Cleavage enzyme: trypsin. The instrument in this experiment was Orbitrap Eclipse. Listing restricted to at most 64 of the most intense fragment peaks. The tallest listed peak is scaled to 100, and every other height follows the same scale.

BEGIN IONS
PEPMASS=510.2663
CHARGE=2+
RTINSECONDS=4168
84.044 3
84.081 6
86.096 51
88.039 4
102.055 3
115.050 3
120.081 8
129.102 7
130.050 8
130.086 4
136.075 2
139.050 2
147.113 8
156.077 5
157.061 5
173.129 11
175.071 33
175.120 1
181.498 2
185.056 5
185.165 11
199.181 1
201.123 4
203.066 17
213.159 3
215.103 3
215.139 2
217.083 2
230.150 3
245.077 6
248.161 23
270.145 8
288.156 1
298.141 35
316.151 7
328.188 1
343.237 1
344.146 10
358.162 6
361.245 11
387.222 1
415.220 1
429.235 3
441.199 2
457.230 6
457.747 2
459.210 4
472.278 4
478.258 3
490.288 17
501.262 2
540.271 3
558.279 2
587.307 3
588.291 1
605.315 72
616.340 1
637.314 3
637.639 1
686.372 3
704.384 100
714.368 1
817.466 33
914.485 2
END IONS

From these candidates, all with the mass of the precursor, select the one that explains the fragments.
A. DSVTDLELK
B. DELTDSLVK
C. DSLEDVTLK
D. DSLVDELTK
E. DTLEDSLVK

Option: D; peptide: DSLVDELTK. b and y ions matched to peaks: 3 for A, 4 for B, 6 for C, 10 for D and 3 for E.

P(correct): 0.99
Identified fragments: 84.044 [imm. E-H2O]; 84.081 [imm. K-NH3]; 86.096 [imm. L/I]; 88.039 [a1+]; 102.055 [imm. E]; 129.102 [y1-H2O+]; 130.086 [y1-NH3+]; 147.113 [y1+]; 173.129 [internal SL-CO]; 175.071 [a2+]; 185.056 [b2-H2O+]; 185.165 [internal LV-CO]; 201.123 [internal SL]; 203.066 [b2+]; 213.159 [internal LV]; 215.103 [internal VD]; 215.139 [internal LT]; 217.083 [internal DE-CO]; 230.150 [y2-H2O+]; 245.077 [internal DE]; 248.161 [y2+]; 288.156 [a3+]; 298.141 [b3-H2O+]; 316.151 [b3+]; 328.188 [internal LVD]; 343.237 [y3-H2O+]; 344.146 [internal VDE]; 358.162 [internal DEL]; 361.245 [y3+]; 387.222 [a4+]; 415.220 [b4+]; 457.230 [internal LVDE]; 459.210 [internal DELT]; 472.278 [y4-H2O+]; 490.288 [y4+]; 501.262 [precursor-H2O++]; 587.307 [y5-H2O+]; 588.291 [y5-NH3+]; 605.315 [y5+]; 686.372 [y6-H2O+]; 704.384 [y6+]; 817.466 [y7+]